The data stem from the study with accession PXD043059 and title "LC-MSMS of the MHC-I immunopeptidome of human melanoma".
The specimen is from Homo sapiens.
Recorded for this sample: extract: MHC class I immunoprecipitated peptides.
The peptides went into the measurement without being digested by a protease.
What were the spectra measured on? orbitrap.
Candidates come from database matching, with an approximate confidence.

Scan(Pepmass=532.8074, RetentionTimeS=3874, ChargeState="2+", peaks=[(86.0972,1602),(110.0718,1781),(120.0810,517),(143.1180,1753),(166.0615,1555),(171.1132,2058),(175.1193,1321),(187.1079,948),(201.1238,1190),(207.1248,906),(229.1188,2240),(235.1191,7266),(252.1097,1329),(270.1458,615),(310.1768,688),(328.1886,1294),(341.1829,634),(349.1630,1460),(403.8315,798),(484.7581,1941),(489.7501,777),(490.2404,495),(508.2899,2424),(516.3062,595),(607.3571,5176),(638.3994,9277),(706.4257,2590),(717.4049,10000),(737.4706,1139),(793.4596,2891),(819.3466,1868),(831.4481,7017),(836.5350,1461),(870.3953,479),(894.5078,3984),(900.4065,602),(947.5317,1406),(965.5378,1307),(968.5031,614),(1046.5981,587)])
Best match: VATSVVSFVR
Confidence: 0.99
Mods: none
Molecular formula: C48H81N13O14
Calculated monoisotopic mass: 1063.6026 Da
Cleavages seen: 7 of 9
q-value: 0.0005
Peak assignments: [(175.1193, "y1"), (508.2899, "y4"), (607.3571, "y5"), (706.4257, "y6"), (793.4596, "y7"), (894.5078, "y8"), (965.5378, "y9"), (171.1132, "b2"), (947.5317, "y9-H2O"), (341.1829, "b4-H2O"), (143.1180, "a2"), (120.0810, "imm. F")]